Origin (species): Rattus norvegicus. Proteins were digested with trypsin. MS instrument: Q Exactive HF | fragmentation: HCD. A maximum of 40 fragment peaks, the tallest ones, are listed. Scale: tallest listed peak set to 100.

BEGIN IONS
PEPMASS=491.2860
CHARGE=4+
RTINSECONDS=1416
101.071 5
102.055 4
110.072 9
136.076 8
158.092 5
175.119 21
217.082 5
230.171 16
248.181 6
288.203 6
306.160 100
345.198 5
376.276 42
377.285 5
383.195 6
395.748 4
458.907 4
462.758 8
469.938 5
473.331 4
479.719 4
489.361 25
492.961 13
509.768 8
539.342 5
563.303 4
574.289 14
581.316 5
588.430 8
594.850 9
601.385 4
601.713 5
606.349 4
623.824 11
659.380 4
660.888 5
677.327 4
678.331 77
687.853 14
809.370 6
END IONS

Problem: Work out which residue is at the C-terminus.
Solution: The residue is lysine (K).

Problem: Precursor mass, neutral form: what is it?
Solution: Applying (m/z − 1.00728) × 4 yields 1961.115 Da.

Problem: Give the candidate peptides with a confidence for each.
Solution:
1. [+229.1629]-N[+0.9840]GERPPHEVQVIK[+229.1629] 0.99

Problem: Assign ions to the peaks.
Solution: immonium Q (101.071); immonium E (102.055); immonium H (110.072); cleaved tag (230.171); b(1) (345.198); y(1) (376.276); b(8)^3 (383.195); b(10)^3 (458.907); y(2) (489.361); b(7)^2 (509.768); b(8)^2 (574.289); y(3) (588.430); b(9)^2 (623.824); b(10)^2 (687.853)

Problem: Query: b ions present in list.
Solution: b1, b7, b8, b9 and b10.